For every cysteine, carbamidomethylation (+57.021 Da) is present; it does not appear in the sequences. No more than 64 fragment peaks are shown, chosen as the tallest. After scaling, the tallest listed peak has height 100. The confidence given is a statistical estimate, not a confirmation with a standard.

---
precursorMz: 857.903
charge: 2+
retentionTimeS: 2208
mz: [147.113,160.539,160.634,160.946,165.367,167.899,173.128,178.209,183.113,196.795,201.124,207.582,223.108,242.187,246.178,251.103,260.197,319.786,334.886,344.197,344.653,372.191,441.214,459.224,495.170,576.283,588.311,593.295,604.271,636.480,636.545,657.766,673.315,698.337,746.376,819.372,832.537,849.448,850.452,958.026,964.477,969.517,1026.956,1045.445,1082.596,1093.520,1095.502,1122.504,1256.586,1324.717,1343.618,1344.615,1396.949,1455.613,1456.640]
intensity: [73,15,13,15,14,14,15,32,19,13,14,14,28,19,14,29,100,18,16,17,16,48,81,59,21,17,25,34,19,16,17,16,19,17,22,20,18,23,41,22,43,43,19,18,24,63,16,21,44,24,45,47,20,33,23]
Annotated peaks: 147.11 is y1 | 260.20 is y2 | 593.30 is y5 | 849.45 is y7 | 964.48 is y8 | 1093.52 is y9 | 1256.59 is y10 | 1343.62 is y11 | 372.19 is b3 | 459.22 is b4 | 1122.50 is b9 | 1455.61 is b12 | 242.19 is y2-18 | 441.21 is b4-18 | 604.27 is b5-18 | 344.20 is a3 | 173.13 is internal-IS-28 | 183.11 is internal-IS-18 | 201.12 is internal-IS | 223.11 is internal-SY-28 | 251.10 is internal-SY | 495.17 is internal-SYED | 1344.62 is y11+i
Top hit: [Gln->pyro-Glu]-QFISYEDKQSMDLK
How sure: 99%
Close rivals: nothing close
Share of listed intensity explained: 59%; Bond coverage: 8 of 13; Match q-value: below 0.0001; From protein: Chitinase ChiA (chiA, A5FB63); Protein's organism: Flavobacterium johnsoniae

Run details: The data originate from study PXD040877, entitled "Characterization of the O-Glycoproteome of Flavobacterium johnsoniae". The sample was prepared from Flavobacterium johnsoniae UW101. The sample: strain: UW101; extract: SDS-PAGE gel bands, trypsin digest. Cleavage enzyme: trypsin. Instrument: Orbitrap Fusion Lumos.